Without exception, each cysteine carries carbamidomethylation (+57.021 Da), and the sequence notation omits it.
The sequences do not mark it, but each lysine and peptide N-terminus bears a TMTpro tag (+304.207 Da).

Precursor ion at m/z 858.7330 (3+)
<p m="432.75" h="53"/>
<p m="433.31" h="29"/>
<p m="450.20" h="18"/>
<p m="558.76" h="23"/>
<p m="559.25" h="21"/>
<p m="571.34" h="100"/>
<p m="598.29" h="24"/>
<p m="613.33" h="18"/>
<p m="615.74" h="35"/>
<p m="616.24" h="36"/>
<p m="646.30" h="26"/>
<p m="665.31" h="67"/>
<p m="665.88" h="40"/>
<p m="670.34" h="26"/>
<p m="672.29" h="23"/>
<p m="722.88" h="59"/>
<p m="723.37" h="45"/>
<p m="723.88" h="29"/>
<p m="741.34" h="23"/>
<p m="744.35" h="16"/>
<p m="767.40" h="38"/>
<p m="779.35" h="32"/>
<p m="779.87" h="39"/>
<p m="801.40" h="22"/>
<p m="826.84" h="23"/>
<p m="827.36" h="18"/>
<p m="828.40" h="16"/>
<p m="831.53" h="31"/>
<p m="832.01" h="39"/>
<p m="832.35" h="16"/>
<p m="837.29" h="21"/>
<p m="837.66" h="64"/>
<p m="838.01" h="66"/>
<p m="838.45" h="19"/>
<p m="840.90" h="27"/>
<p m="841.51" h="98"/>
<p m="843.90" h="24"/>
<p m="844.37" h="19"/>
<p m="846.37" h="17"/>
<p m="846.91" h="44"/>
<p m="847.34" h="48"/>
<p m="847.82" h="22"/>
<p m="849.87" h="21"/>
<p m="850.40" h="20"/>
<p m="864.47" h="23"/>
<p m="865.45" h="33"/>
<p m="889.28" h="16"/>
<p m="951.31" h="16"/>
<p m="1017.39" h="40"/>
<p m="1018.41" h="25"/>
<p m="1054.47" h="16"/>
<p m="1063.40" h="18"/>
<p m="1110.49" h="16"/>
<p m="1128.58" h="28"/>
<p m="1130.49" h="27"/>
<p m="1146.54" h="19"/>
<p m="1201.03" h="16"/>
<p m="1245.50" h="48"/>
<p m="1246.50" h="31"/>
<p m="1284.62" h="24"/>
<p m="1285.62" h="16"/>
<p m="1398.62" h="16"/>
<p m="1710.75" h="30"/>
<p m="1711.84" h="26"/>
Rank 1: GVHSQTSDNVDIEM[+15.9949]QYM[+15.9949]QR 99%
PTMs: oxidation on M14 and oxidation on M17; Monoisotopic mass: 2573.1811 Da; Error: -1.5 ppm; Matched intensity: 29%; Bond coverage: 11 of 18; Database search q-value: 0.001; Taxon: Homo sapiens
Marked peaks:
- 450.20: y3
- 613.33: y4
- 741.34: y5
- 1017.39: y7
- 1130.49: y8
- 1245.50: y9
- 598.29: b3
- 558.76: b8²⁺
- 616.24: b9²⁺
- 665.31: b10²⁺
- 722.88: b11²⁺
- 779.87: b12²⁺
- 843.90: b13²⁺
- 1063.40: b16²⁺
- 1201.03: b18²⁺
- 433.31: a2 or y3-NH3
- 1018.41: y7 isotope
- 1246.50: y9 isotope

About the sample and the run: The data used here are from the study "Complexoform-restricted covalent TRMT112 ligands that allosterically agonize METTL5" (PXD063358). Sampled organism(s): Homo sapiens. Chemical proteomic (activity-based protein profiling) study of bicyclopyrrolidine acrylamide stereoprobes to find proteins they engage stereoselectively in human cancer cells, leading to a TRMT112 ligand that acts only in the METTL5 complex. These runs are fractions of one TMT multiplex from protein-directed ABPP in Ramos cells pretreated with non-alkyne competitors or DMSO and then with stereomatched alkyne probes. Conditions of this sample: strain: Ramos; material: cells; extract: streptavidin enrichment of probe-labelled proteins (protein-directed ABPP); method: TMT multiplex, MS3, Orbitrap; multiplexed conditions: DMSO or competitors FWG-1A, FWG-1B, FWG-2A, FWG-2B (50 µM, 3 h) followed by alkyne probes FWG-3A, FWG-3B, FWG-4A, FWG-4B (10 µM, 1 h); fraction: 04. Proteolytic enzyme: trypsin. The fragmentation method was CID. Fragment tolerance: 0.5 m/z.